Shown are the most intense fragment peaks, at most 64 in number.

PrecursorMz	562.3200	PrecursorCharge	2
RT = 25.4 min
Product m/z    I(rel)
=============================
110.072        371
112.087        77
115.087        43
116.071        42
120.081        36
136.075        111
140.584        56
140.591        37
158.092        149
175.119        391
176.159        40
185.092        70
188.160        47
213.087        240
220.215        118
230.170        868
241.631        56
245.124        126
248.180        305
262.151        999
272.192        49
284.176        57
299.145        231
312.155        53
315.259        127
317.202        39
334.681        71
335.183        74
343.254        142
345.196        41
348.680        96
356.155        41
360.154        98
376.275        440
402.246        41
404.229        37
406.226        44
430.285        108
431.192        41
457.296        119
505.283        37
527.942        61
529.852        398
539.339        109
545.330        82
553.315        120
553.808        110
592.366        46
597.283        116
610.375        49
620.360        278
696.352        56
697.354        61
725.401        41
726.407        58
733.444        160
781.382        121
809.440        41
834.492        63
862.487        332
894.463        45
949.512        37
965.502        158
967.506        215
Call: [+229.1629]-INYIESR (prob. 99%)
Modified residues: a TMT 6/10/11-plex tag on the N-terminus; Mass error: +1.6 ppm; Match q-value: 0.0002; From protein: Transcription elongation factor GreA (greA, A0A6P1ZF52); Order not shown by the fragments: none
Assigned peaks:
175.119,y1
262.151,y2
781.382,y6
343.254,b1
457.296,b2
620.360,b3
733.444,b4
862.487,b5
949.512,b6
158.092,y1-NH3
245.124,y2-NH3
315.259,a1
592.366,a3
834.492,a5
553.315,precursor-H2O++
553.808,precursor-NH3++
112.087,imm. R-NH3
136.075,imm. Y
230.170,intact tag
Another precursor seems to contribute: [+229.1629]-DHDVLM[+15.9949]DAYK[+229.1629] (3+, m/z 560.96): y1 376.275, y2 539.339, b3 597.283, y3 610.375, b4 696.352, y4 725.401

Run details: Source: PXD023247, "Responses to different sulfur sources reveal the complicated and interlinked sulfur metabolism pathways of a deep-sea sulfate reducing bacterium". Origin (species): Oceanidesulfovibrio marinus. Recorded for this sample: run type: fraction series; strain: CS1; material: cells. Digested with trypsin. Instrument = Q Exactive Plus; fragmentation = HCD.